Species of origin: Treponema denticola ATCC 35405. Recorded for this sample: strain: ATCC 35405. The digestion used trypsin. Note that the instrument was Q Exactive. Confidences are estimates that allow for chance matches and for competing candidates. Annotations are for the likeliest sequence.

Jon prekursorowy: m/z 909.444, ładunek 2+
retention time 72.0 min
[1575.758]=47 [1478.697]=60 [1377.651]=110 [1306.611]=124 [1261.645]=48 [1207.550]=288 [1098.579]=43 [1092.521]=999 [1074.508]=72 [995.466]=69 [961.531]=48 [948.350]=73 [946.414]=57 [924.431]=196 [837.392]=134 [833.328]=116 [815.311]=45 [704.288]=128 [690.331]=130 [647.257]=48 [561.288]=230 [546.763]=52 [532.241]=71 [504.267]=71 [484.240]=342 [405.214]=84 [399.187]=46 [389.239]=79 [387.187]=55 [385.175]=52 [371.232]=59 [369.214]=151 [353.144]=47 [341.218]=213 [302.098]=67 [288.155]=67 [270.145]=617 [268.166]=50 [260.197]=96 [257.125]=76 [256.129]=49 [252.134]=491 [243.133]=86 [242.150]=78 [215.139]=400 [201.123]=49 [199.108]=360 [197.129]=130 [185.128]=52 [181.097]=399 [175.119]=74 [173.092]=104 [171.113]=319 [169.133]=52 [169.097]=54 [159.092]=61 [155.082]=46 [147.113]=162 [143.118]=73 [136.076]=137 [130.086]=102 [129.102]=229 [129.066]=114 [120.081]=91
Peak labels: 147.113 y1; 260.197 y2; 389.239 y3; 504.267 y4; 561.288 y5; 690.331 y6; 837.392 y7; 924.431 y8; 995.466 y9; 1092.521 y10; 546.763 y10^2; 1207.550 y11; 1306.611 y12; 1377.651 y13; 1478.697 y14; 1575.758 y15; 243.133 b2; 129.102 y1-H2O; 130.086 y1-NH3; 371.232 y3-H2O; 1074.508 y10-H2O; 215.139 a2; 143.118 AV-CO internal; 155.082 TA-H2O internal; 169.097 PA internal; 171.113 AV internal; 173.092 TA internal; 181.097 PT-H2O internal; 199.108 PT internal; 252.134 PTA-H2O internal; 256.129 PAS internal; 270.145 PTA internal; 302.098 EGD internal; 369.214 PTAV internal; 387.187 TAVD internal; 484.240 PTAVD internal; 532.241 PASFE internal; 120.081 imm. F
Proposed peptide: EIPTAVDPASFEGDEIK (confidence 99%)
PTMs: none | Molecular formula: C80H124N18O30 | Calculated mass: 1816.8731 Da | Matched intensity: 78% | Organism: Treponema denticola